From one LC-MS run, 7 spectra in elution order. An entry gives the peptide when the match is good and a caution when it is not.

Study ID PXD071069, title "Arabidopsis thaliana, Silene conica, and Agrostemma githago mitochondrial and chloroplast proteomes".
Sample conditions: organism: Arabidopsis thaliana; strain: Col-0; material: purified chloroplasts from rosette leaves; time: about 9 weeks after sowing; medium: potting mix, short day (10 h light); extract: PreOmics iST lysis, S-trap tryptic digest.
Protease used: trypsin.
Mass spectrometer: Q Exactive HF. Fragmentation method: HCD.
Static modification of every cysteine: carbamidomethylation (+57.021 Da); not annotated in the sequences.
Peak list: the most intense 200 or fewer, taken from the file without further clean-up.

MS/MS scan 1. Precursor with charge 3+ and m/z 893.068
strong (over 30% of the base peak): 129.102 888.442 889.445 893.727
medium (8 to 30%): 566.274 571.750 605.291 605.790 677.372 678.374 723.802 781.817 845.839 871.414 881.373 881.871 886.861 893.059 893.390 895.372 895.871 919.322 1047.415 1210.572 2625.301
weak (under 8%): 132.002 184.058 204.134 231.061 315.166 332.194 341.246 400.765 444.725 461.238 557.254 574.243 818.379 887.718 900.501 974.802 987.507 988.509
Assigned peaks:
- y2, 204.134
- y3, 332.194
- y4, 461.238
- y8, 888.442
- y8^2+, 444.725
- y9, 987.507
- b5, 574.243
- b8, 919.322
- b9, 1047.415
- b13^2+, 723.802
- b15^2+, 845.839
- b16^2+, 895.372
- y1-18, 129.102
- y3-17, 315.166
- y8-17, 871.414
- b10-18^2+, 571.750
- b16-17^2+, 886.861
- precursor^3+, 893.059
- DD internal, 231.061
- PTTQE internal, 557.254
- y8 13C, 889.445
- precursor^3+ 13C, 893.390
- precursor^3+ 13C2, 893.727
- b16^2+ 13C, 895.871
- y9 13C, 988.509
Top candidate: KSQDDDDDKLGNDDEVPTTQEQGK (prob. 0.90)

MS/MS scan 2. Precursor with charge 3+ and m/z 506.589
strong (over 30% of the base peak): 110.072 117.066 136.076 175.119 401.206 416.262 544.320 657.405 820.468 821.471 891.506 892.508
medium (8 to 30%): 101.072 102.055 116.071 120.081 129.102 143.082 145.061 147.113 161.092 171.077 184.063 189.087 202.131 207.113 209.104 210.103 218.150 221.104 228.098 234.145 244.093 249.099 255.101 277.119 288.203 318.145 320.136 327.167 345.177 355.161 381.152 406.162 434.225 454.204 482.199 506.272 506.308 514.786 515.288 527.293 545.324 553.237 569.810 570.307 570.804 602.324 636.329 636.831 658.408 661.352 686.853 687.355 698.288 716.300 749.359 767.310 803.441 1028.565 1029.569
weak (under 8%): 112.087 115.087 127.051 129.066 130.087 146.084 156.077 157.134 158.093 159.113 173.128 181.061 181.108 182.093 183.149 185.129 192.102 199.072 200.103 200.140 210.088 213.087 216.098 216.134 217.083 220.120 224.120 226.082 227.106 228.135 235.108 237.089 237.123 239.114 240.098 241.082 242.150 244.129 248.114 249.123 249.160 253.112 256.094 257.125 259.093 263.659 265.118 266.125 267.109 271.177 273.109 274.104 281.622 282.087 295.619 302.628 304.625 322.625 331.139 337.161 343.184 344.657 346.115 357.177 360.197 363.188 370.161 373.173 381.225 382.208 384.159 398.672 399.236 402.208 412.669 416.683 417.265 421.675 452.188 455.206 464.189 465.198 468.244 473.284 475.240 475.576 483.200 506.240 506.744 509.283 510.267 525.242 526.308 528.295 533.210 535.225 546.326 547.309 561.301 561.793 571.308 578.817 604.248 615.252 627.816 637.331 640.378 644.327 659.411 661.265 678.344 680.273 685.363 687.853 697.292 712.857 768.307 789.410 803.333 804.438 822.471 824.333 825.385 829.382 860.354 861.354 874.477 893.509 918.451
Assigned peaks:
- y1, 147.113
- y2, 234.145
- y3, 363.188
- y4, 434.225
- y5, 547.309
- y6, 661.352
- y7, 789.410
- y8, 918.451
- b2, 217.083
- b3, 274.104
- b4, 373.173
- y1-18, 129.102
- y1-17, 130.087
- y2-18, 216.134
- y3-18, 345.177
- y4-17^2+, 209.104
- y6-17, 644.327
- b2-18, 199.072
- b3-18, 256.094
- b4-18, 355.161
- b5-18, 468.244
- a1, 102.055
- a2, 189.087
- imm Q, 101.072
Top candidate: ESGVINEQNLAESK (prob. 0.45) / ESGVINEQNIAESK (prob. 0.45)
Likely also present: GSTDQHAYIQQLR [z=3] - b2 145.061, y1 175.119, y2 288.203, y3 416.262, y4 544.320, y5 657.405, b7 697.292, y6 820.468, b8 860.354, y7 891.506, y8 1028.565

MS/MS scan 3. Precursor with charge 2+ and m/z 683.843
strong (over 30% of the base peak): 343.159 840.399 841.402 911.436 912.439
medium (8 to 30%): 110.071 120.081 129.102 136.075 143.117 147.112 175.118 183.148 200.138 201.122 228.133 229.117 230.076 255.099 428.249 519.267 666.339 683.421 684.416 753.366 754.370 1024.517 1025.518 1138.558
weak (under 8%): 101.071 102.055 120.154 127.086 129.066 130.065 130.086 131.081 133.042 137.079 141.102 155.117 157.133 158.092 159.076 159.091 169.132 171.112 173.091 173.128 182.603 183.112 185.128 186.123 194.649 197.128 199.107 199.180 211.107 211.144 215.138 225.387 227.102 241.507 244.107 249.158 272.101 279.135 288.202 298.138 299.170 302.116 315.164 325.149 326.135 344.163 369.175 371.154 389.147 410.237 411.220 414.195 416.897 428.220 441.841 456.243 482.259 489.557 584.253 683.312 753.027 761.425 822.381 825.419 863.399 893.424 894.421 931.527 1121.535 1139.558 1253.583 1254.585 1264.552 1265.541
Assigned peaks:
- y1, 175.118
- y2, 288.202
- y4, 519.267
- y5, 666.339
- y6, 753.366
- y7, 840.399
- y8, 911.436
- y9, 1024.517
- y10, 1138.558
- y11, 1253.583
- b2, 229.117
- b3, 343.159
- b4, 456.243
- y1-17, 158.092
- y8-18, 893.424
- y10-17, 1121.535
- b2-18, 211.107
- b3-18, 325.149
- b3-17, 326.135
- a2, 201.122
- a3, 315.164
- a4, 428.249
- AS-28 internal, 131.081
- LA-28 internal, 157.133
- AS internal, 159.076
- LA internal, 185.128
- NL-28 internal, 200.138
- NL internal, 228.133
- DN internal, 230.076
- NLA internal, 299.170
- DNLA internal, 414.195
- imm F, 120.081
- imm C(cam), 133.042
- b3 13C, 344.163
- y6 13C, 754.370
- y7 13C, 841.402
- y8-18 13C, 894.421
- y8 13C, 912.439
- y9 13C, 1025.518
- y10 13C, 1139.558
- y11 13C, 1254.585
Top candidate: LDNLASSFCALR (prob. 0.99)

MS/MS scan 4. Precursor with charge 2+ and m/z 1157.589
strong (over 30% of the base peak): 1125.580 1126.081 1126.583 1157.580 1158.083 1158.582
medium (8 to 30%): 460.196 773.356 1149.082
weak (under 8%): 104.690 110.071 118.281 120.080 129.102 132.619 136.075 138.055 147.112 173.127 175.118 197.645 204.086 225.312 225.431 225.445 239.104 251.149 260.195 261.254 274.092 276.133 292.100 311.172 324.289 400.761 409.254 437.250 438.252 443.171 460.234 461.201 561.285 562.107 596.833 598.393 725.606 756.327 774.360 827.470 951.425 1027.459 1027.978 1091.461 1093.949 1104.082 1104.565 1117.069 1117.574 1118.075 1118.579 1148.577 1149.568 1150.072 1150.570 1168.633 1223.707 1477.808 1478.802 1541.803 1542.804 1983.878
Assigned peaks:
- y1, 175.118
- y9, 827.470
- y13, 1223.707
- y16, 1541.803
- b4, 460.196
- b7, 773.356
- b10, 1091.461
- y16-64, 1477.808
- b4-17, 443.171
- b7-17, 756.327
- b10-64, 1027.459
- precursor-64^2+, 1125.580
- precursor-18^2+, 1148.577
- precursor^2+, 1157.580
- PVGG internal, 311.172
- b4 13C, 461.201
- b7 13C, 774.360
- precursor-64^2+ 13C, 1126.081
- precursor-64^2+ 13C2, 1126.583
- precursor-18^2+ 13C, 1149.082
- precursor^2+ 13C, 1158.083
- precursor^2+ 13C2, 1158.582
- y16-64 13C, 1478.802
- y16 13C, 1542.804
Top candidate: RGMDVVDM(ox)GNPLSVPVGGATLGR (prob. 0.60)

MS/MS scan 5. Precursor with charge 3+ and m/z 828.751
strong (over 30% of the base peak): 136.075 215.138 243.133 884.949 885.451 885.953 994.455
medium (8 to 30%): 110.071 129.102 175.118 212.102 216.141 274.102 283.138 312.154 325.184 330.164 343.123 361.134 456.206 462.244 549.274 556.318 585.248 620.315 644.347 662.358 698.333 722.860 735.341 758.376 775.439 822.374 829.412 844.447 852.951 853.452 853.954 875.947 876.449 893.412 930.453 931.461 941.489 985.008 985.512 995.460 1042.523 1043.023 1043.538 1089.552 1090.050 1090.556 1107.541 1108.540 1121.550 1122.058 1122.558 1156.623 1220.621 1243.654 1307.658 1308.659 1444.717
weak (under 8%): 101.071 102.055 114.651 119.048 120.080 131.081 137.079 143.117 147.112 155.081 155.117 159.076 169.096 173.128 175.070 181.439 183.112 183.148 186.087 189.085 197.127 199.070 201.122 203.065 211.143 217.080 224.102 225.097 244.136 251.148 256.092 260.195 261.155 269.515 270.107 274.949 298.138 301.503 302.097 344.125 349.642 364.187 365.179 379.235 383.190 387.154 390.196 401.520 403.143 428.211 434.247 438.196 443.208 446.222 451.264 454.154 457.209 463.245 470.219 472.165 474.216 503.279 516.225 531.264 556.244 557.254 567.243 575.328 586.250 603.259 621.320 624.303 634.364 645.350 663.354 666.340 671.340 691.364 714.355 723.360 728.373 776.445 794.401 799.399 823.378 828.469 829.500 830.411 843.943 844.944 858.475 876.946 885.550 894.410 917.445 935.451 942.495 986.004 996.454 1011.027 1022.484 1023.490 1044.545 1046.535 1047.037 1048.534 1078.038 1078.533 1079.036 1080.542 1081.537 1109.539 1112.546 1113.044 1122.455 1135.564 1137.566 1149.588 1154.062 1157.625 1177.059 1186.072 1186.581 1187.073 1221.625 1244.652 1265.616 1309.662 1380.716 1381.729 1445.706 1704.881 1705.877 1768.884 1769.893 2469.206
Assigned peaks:
- y1, 175.118
- y6, 620.315
- y7, 735.341
- y8, 822.374
- y9, 893.412
- y10, 994.455
- y11, 1107.541
- y12, 1220.621
- y13, 1307.658
- y14, 1444.717
- y14^2+, 722.860
- y17, 1768.884
- y17^2+, 884.949
- y18^2+, 941.489
- y19^2+, 985.008
- y20^2+, 1042.523
- y21^2+, 1078.038
- y22^2+, 1121.550
- y23^2+, 1186.072
- b2, 243.133
- b3, 330.164
- b5, 516.225
- b6, 603.259
- y6-64, 556.318
- y7-64, 671.340
- y8-64, 758.376
- y9-64, 829.412
- y10-64, 930.453
- y11-64, 1043.538
- y12-64, 1156.623
- y13-64, 1243.654
- y14-64, 1380.716
- y14-17^2+, 714.355
- y17-64^2+, 852.951
- y17-18^2+, 875.947
- y22-64^2+, 1089.552
- y22-18^2+, 1112.546
- y23-18^2+, 1177.059
- b3-18, 312.154
- b4-18, 383.190
- b6-18, 585.248
- b7-18, 698.333
- b12-17^2+, 624.303
- a2, 215.138
- SA-28 internal, 131.081
- SA internal, 159.076
- SI-28 internal, 173.128
- DS-28 internal, 175.070
- SI-18 internal, 183.112
- IP-28 internal, 183.148
- ES-28 internal, 189.085
- ES-18 internal, 199.070
- SI internal, 201.122
- DS internal, 203.065
- IP internal, 211.143
- PN internal, 212.102
- ES internal, 217.080
- HS internal, 225.097
- LH internal, 251.148
- SAD-18 internal, 256.092
- SAD internal, 274.102
- IPN internal, 325.184
- SADS internal, 361.134
- ESAD internal, 403.143
- LHSI internal, 451.264
- PNLH internal, 462.244
- PNLHS internal, 549.274
- PNLHSI internal, 662.358
- imm E, 102.055
- imm H, 110.071
- a2 13C, 216.141
- b2 13C, 244.136
- PNLH internal 13C, 463.245
- b6-18 13C, 586.250
- y6 13C, 621.320
- y14^2+ 13C, 723.360
- y8 13C, 823.378
- y9-64 13C, 830.411
- y17-64^2+ 13C, 853.452
- y17-64^2+ 13C2, 853.954
- y17-18^2+ 13C, 876.449
- y17-18^2+ 13C2, 876.946
- y17^2+ 13C, 885.451
- y17^2+ 13C2, 885.953
- y9 13C, 894.410
- y10-64 13C, 931.461
- y19^2+ 13C, 985.512
- y10 13C, 995.460
- y20^2+ 13C, 1043.023
- y11-64 13C, 1044.545
- y21^2+ 13C, 1078.533
- y21^2+ 13C2, 1079.036
- y22-64^2+ 13C, 1090.050
- y22-64^2+ 13C2, 1090.556
- y11 13C, 1108.540
- y11 13C2, 1109.539
- y22-18^2+ 13C, 1113.044
- y22^2+ 13C, 1122.058
- y22^2+ 13C2, 1122.558
- y12-64 13C, 1157.625
- y23^2+ 13C, 1186.581
- y23^2+ 13C2, 1187.073
- y12 13C, 1221.625
- y13-64 13C, 1244.652
- y13 13C, 1308.659
- y13 13C2, 1309.662
- y14-64 13C, 1381.729
- y17 13C, 1769.893
Top candidate: IESADSIPNLHSIITASDGAM(ox)VAR (prob. 0.99)

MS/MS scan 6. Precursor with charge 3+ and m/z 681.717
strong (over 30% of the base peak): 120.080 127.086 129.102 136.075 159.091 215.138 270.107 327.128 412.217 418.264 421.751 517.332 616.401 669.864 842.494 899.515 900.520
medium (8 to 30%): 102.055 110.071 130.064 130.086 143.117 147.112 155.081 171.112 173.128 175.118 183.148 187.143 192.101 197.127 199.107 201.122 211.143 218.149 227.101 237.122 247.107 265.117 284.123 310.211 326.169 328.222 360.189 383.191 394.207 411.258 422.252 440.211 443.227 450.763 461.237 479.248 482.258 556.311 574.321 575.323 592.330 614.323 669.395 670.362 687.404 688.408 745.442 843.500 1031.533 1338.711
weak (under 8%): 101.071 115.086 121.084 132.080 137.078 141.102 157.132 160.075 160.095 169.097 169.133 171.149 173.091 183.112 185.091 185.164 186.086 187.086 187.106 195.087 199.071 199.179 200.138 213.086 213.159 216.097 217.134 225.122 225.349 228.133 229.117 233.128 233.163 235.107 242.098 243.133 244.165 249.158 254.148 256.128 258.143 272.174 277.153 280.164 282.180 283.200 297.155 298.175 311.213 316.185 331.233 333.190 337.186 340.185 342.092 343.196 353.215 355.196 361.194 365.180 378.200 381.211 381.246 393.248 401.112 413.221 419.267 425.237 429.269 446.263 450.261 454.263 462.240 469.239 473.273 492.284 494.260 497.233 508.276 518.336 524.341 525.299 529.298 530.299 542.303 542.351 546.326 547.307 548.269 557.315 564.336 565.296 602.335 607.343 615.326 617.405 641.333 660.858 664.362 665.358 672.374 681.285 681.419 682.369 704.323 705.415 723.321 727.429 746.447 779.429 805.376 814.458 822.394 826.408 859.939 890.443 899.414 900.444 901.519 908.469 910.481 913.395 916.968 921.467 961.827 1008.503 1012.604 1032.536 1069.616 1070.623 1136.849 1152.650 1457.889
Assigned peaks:
- y1, 147.112
- y2, 218.149
- y3, 331.233
- y4, 418.264
- y5, 517.332
- y6, 616.401
- y7, 745.442
- y8, 842.494
- y8^2+, 421.751
- y9, 899.515
- y9^2+, 450.261
- y10, 1012.604
- y11, 1069.616
- y14, 1338.711
- y14^2+, 669.864
- b2, 265.117
- b3, 378.200
- b4, 479.248
- b5, 592.330
- b6, 705.415
- b10, 1031.533
- y1-18, 129.102
- y1-17, 130.086
- y2-18, 200.138
- y2-17, 201.122
- y7-18, 727.429
- y14-18^2+, 660.858
- b2-18, 247.107
- b3-18, 360.189
- b4-18, 461.237
- b5-18, 574.321
- b6-18, 687.404
- a2, 237.122
- a5, 564.336
- PG-28 internal, 127.086
- GI-28 internal, 143.117
- PG internal, 155.081
- VS-18 internal, 169.097
- GI internal, 171.112
- LP-28 internal, 183.148
- VS internal, 187.106
- TI-28 internal, 187.143
- TI-18 internal, 197.127
- PE-28 internal, 199.107
- LP internal, 211.143
- TI internal, 215.138
- PE internal, 227.101
- GIG internal, 228.133
- EV internal, 229.117
- PGD internal, 270.107
- GPE internal, 284.123
- TIT-18 internal, 298.175
- ITL-18 internal, 310.211
- TIT internal, 316.185
- PEV internal, 326.169
- PGDG internal, 327.128
- ITL internal, 328.222
- LLPG internal, 381.246
- LPGD internal, 383.191
- PEVV internal, 425.237
- TITL internal, 429.269
- PGDGI internal, 440.211
- PGDGIG internal, 497.233
- imm E, 102.055
- imm Y, 136.075
- imm Y 13C, 137.078
- ITL-18 internal 13C, 311.213
- b3-18 13C, 361.194
- y4 13C, 419.267
- y8^2+ 13C, 422.252
- b4-18 13C, 462.240
- y5 13C, 518.336
- b5-18 13C, 575.323
- y6 13C, 617.405
- y14^2+ 13C, 670.362
- b6-18 13C, 688.408
- y7 13C, 746.447
- y8 13C, 843.500
- y9 13C, 900.520
- y9 13C2, 901.519
- b10 13C, 1032.536
- y11 13C, 1070.623
Top candidate: YTITLLPGDGIGPEVVSIAK (prob. 0.99)

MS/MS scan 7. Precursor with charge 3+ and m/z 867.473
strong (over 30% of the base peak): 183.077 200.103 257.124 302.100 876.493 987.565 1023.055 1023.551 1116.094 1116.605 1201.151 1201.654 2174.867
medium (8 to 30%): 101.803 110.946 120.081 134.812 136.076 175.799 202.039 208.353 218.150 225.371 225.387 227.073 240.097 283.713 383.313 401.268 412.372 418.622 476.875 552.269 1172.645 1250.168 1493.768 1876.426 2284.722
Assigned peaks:
- y2, 218.150
- y9, 987.565
- y19^2+, 1023.055
- y21^2+, 1116.094
- y22^2+, 1172.645
- y23^2+, 1201.151
- b2, 200.103
- b3, 257.124
- b2-17, 183.077
- b3-17, 240.097
- y19^2+ 13C, 1023.551
- y23^2+ 13C, 1201.654
Top candidate: AQGLSVGSSLVEEDKLELATELLAK (prob. 0.90)